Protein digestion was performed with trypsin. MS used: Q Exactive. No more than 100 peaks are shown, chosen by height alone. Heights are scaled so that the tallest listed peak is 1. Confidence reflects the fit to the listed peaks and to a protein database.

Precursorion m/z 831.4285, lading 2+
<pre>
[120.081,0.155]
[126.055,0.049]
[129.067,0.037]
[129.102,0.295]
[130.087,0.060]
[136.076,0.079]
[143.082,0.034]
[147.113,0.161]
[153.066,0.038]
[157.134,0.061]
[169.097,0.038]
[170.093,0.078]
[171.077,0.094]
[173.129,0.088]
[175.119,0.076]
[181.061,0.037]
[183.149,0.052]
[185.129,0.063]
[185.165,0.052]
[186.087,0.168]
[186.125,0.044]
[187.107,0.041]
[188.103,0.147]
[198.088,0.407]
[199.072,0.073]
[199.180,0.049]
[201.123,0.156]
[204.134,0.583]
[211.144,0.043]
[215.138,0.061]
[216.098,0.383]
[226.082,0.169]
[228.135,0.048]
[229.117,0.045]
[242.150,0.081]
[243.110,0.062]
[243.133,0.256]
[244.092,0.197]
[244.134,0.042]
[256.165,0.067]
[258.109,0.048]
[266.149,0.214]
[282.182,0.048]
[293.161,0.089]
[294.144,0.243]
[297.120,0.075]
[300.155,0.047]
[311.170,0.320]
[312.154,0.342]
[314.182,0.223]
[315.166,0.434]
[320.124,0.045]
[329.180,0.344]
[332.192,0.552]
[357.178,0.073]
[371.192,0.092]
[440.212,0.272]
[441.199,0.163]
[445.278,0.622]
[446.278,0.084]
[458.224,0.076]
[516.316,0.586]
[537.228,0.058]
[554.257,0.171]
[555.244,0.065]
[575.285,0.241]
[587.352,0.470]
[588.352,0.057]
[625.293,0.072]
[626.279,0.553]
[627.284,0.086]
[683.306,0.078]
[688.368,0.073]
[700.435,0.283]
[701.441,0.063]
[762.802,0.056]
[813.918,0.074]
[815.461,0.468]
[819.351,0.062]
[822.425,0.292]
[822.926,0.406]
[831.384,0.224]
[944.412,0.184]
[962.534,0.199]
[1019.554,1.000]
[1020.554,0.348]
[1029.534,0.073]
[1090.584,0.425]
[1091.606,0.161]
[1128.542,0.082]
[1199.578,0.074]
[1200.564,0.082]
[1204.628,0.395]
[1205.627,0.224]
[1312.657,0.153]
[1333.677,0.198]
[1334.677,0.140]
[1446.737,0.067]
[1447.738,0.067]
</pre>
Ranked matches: {"QSLENAGFDLAALQGK": 0.99}
Calculated monoisotopic mass: 1660.8420 Da
Explained intensity: 86%
Observed mass: 1660.842 Da
Stretches of unproven order: Q1-S2
Fragment ions: y1 at 147.113 | y2 at 204.134 | y3 at 332.192 | y4 at 445.278 | y5 at 516.316 | y6 at 587.352 | y7 at 700.435 | y8 at 815.461 | y9 at 962.534 | y10 at 1019.554 | y11 at 1090.584 | y12 at 1204.628 | y13 at 1333.677 | y14 at 1446.737 | b2 at 216.098 | b3 at 329.180 | b4 at 458.224 | y1-H2O at 129.102 | y1-NH3 at 130.087 | y2-H2O at 186.125 | y2-NH3 at 187.107 | y3-H2O at 314.182 | y3-NH3 at 315.166 | b2-H2O at 198.088 | b2-NH3 at 199.072 | b3-H2O at 311.170 | b3-NH3 at 312.154 | b4-H2O at 440.212 | b4-NH3 at 441.199 | b5-H2O at 554.257 | b5-NH3 at 555.244 | b6-H2O at 625.293 | b6-NH3 at 626.279 | b7-NH3 at 683.306 | b9-H2O at 944.412 | b11-H2O at 1128.542 | b12-H2O at 1199.578 | b12-NH3 at 1200.564 | b13-H2O at 1312.657 | a2 at 188.103 | parent-H2O++ at 822.425 | parent-NH3++ at 822.926 | int. AG at 129.067 | int. AA at 143.082 | int. LA-CO at 157.134 | int. SL-CO at 173.129 | int. LA at 185.129 | int. NA at 186.087 | int. SL at 201.123 | int. LE-CO at 215.138 | int. EN-H2O at 226.082 | int. DL at 229.117 | int. LQ at 242.150 | int. NAG at 243.110 | int. LE at 243.133 | int. EN at 244.092 | int. LAA at 256.165 | int. DLA at 300.155 | int. GFD at 320.124 | int. LEN at 357.178 | int. DLAA at 371.192 | Imm-F at 120.081 | int. LE iso1 at 244.134 | y4 iso1 at 446.278 | y6 iso1 at 588.352 | b6-NH3 iso1 at 627.284 | y7 iso1 at 701.441 | y10 iso1 at 1020.554 | y12 iso1 at 1205.627 | y13 iso1 at 1334.677 | y14 iso1 at 1447.738